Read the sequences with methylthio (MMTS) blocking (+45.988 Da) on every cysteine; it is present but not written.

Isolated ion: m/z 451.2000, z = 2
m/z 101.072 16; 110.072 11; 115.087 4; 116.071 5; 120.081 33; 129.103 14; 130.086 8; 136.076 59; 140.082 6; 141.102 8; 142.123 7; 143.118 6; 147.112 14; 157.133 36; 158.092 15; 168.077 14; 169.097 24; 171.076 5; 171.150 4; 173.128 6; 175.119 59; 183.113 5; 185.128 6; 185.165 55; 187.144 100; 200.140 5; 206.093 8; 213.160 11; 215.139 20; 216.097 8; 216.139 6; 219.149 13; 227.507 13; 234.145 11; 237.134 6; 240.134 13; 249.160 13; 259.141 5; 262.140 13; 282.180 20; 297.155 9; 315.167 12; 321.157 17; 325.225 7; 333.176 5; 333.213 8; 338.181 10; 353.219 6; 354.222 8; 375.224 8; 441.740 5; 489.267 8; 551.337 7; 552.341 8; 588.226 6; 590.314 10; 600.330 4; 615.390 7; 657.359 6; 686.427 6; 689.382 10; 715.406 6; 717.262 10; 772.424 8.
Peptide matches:
  AIECYTR	very likely, 90%
PTMs: only the fixed ones | Formula: C37H60N10O12S2 | Precursor error: +2.3 ppm | Cleavages seen: 3 of 6 | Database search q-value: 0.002
Assignments:
* 136.076 = imm Y
* 157.133 = a2
* 158.092 = y1-NH3
* 175.119 = y1
* 185.128 = b2
* 259.141 = y2-NH3
* 588.226 = y4
* 717.262 = y5

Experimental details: Species: Homo sapiens. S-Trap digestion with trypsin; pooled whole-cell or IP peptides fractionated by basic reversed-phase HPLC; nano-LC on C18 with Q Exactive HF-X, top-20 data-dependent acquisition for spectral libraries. Recorded for this sample: strain: HEK293T; material: whole-cell lysate; extract: none (whole-cell digest); pool: Control-PEROXO and HA-PEROXO cells combined, high pH fractionated. Digestion: trypsin. MS/MS acquired on Q Exactive HF-X.